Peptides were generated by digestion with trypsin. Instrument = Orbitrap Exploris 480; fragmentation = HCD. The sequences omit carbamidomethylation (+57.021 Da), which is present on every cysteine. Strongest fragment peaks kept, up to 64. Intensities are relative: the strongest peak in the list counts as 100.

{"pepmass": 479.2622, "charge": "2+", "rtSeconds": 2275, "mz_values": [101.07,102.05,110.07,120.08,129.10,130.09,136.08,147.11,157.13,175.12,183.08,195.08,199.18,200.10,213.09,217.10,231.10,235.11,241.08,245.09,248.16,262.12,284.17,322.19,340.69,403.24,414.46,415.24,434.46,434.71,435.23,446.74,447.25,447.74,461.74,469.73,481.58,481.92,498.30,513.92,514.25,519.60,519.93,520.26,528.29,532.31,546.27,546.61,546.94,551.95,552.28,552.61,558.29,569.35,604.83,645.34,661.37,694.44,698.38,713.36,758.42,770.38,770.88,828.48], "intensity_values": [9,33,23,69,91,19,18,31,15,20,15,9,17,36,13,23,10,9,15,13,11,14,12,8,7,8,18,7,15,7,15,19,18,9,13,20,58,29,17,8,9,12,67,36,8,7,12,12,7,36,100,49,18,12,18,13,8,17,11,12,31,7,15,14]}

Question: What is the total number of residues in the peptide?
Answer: Peptide length = 8 residues.

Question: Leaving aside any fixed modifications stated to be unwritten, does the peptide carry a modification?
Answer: The answer is yes: oxidation on M4.

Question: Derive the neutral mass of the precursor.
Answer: 956.510 Da, the result of (m/z minus 1.00728) times 2.

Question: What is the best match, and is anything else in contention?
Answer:
- AQIM[Oxidation]HLTK (0.99)

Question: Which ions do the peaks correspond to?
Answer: 129.10 -> y1-18; 200.10 -> b2; 147.11 -> y1; 758.42 -> y6; 110.07 -> Imm-H; 130.09 -> y1-17; 498.30 -> y4; 183.08 -> b2-17; 435.23 -> y7-17(2+); 645.34 -> y5; 248.16 -> y2; 101.07 -> Imm-Q

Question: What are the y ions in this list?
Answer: y1, y2, y4, y5 and y6.